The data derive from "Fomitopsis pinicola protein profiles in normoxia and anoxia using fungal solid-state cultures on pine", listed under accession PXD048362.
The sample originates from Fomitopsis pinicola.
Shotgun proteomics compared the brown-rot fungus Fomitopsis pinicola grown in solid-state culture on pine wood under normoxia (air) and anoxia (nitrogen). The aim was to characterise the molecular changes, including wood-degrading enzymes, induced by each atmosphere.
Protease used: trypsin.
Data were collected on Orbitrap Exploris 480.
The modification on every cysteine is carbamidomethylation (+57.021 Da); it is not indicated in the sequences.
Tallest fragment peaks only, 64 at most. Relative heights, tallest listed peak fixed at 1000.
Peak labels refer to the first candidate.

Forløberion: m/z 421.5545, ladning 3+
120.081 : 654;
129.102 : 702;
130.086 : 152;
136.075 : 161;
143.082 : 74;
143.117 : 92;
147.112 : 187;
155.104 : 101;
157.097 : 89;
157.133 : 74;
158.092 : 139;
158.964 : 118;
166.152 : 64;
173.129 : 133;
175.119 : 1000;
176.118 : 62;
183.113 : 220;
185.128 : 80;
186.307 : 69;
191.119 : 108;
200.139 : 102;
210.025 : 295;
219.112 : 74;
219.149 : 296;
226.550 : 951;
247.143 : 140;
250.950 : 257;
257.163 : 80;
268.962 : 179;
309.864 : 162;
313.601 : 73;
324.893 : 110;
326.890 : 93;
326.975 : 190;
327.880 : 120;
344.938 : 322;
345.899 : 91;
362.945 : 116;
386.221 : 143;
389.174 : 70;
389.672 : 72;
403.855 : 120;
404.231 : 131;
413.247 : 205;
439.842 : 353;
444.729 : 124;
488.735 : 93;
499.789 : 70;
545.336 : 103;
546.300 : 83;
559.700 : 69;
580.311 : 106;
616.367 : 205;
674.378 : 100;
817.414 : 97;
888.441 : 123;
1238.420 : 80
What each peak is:
175.119 → y1
129.102 → a2
120.081 → immonium F
158.092 → y1-NH3
444.729 → y8++
888.441 → y8
817.414 → y7
157.097 → b2
546.300 → y4
Best hit: GVFAAGDVQDKR
Match confidence: highly likely, 90%
Modified residues: none | Molecular formula: C54H87N17O18 | Calculated mass: 1261.6415 Da | Matched intensity: 29% | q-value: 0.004